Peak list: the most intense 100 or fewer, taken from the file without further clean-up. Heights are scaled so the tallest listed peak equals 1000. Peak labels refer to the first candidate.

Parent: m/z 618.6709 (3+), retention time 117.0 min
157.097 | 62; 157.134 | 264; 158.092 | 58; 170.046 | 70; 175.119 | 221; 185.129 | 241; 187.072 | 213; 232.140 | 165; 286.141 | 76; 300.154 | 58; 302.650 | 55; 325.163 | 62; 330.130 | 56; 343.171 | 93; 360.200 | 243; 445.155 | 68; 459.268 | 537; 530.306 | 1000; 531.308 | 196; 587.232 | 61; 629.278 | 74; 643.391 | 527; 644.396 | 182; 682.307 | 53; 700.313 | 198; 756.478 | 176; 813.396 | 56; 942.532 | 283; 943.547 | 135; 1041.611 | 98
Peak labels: 175.119: y1 | 232.140: y2 | 360.200: y3 | 459.268: y4 | 530.306: y5 | 643.391: y6 | 756.478: y7 | 942.532: y9 | 1041.611: y10 | 185.129: b2 | 629.278: b6 | 700.313: b7 | 813.396: b8 | 158.092: y1-NH3 | 343.171: y3-NH3 | 682.307: b7-H2O | 157.134: a2 | 157.097: internal-VG | 187.072: internal-AD | 286.141: internal-VGE | 300.154: internal-GEL | 330.130: internal-EEA | 445.155: internal-ADEE | 531.308: y5 iso1 | 644.396: y6 iso1
Assignment: LAADEEAIVGELLAVQGR (0.99)
Modifications: none
Chemical formula: C80H136N22O28
Mass error: +0.8 ppm
Matched intensity: 93%
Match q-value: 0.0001
Residues the ladder does not order: L1-A2, A3-E6, G10-E11

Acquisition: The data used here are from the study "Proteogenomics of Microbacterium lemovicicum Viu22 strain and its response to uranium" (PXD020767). Taxon: Microbacterium sp. LEw-1055. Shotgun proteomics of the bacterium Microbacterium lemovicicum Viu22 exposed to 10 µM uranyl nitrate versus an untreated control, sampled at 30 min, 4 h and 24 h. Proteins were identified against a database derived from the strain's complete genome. The protease used was trypsin. The mass spectrometer was Q Exactive HF.